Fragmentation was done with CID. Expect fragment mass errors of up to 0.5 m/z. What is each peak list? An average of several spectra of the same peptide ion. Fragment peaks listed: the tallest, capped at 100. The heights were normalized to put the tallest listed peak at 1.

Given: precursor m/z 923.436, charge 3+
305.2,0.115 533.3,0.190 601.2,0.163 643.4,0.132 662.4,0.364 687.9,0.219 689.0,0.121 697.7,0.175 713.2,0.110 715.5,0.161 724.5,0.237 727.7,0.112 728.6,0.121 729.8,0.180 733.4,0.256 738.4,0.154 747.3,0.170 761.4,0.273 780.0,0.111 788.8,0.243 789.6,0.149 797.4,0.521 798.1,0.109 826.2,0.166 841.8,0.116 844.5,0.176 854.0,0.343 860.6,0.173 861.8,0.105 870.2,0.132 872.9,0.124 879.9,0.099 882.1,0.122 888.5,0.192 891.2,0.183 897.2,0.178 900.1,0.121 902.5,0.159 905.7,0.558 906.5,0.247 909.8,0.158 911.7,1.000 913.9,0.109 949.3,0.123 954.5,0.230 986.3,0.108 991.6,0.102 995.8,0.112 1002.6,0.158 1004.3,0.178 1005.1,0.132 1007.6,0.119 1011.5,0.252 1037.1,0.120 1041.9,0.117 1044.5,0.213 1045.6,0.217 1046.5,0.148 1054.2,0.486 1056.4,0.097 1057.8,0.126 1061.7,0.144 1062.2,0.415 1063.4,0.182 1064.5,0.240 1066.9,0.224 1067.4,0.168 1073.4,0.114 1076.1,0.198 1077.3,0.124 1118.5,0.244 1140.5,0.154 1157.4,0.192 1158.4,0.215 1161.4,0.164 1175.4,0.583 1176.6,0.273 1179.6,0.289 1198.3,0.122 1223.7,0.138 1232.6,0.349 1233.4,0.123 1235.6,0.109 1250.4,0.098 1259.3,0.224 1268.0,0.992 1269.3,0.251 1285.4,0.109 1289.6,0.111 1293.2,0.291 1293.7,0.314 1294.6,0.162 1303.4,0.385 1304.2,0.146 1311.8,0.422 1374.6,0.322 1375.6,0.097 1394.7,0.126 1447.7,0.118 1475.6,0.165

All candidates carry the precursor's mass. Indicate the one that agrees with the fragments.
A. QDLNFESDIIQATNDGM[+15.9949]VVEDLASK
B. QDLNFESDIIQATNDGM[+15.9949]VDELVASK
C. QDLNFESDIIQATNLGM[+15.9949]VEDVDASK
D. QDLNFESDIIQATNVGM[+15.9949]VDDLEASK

A, namely QDLNFESDIIQATNDGM[+15.9949]VVEDLASK. A count of matched b and y ions gives 23 for A, 21 for B, 19 for C and 18 for D.

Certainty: 99%
Assignments:
305.2: y3
533.3: y5
601.2: b5-NH3
662.4: y6
687.9: b12^2+
697.7: y13^2+
733.4: y14^2+
738.4: b13^2+
747.3: b6
761.4: y7
797.4: y15^2+
854.0: y16^2+
860.6: y8
949.3: b8
1007.6: y9
1011.5: y19^2+
1054.2: b19^2+
1062.2: b9
1064.5: y10
1076.1: y20^2+
1118.5: b20^2+
1175.4: b10
1176.6: b10 iso1
1179.6: y11
1232.6: b22^2+
1268.0: b23^2+
1293.7: y12
1294.6: y12 iso1
1303.4: b11
1311.8: b24^2+
1374.6: b12
1375.6: b12 iso1
1394.7: y13
1475.6: b13